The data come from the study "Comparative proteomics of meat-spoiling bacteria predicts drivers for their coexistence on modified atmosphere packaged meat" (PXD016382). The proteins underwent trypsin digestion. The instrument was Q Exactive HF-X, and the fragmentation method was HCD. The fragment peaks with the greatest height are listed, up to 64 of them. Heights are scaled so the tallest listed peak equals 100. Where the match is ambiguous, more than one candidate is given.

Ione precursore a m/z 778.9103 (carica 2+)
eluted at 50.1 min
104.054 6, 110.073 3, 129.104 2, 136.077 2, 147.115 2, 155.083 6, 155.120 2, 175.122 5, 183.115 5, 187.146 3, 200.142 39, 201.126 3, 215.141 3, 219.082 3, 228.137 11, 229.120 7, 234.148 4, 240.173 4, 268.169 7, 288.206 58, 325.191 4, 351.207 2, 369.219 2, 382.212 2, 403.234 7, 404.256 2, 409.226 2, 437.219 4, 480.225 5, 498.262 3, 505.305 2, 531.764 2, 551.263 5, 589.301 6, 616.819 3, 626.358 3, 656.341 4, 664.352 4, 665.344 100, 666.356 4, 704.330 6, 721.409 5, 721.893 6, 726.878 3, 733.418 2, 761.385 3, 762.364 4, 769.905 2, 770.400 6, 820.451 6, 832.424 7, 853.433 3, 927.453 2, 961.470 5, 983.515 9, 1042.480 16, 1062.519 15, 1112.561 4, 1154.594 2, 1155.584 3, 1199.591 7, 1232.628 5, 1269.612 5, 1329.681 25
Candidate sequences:
* NLPGITEKDADDIR - firm
Mods: none
Explained intensity: 73%
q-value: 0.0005
From protein: Pyruvate kinase (pyk, A0AB35G0F5)
Organism: Leuconostoc gelidum
Measured neutral mass: 1555.806 Da
Termini: one end was not made by the enzyme
Order not fixed by the main ion series: A10-D11
Peak assignments:
| m/z | ion |
|---|---|
| 155.083 | int(PG) |
| 175.122 | y1 |
| 187.146 | int(IT-CO) |
| 200.142 | a2 |
| 201.126 | int(DI-CO) |
| 215.141 | int(IT) |
| 228.137 | b2 |
| 229.120 | int(DI) |
| 268.169 | int(LPG) |
| 288.206 | y2 |
| 325.191 | b3 |
| 369.219 | int(PGIT) |
| 382.212 | b4 |
| 403.234 | y3 |
| 498.262 | int(PGITE) |
| 531.764 | y9²⁺ |
| 589.301 | y5 |
| 616.819 | y11²⁺ |
| 626.358 | int(PGITEK) |
| 656.341 | y12-H2O²⁺ |
| 665.344 | y12²⁺ |
| 704.330 | y6 |
| 721.893 | y13²⁺ |
| 769.905 | precursor-H2O²⁺ |
| 770.400 | precursor-NH3²⁺ |
| 832.424 | y7 |
| 961.470 | y8 |
| 1062.519 | y9 |
| 1232.628 | y11 |
| 1269.612 | b12 |
| 1329.681 | y12 |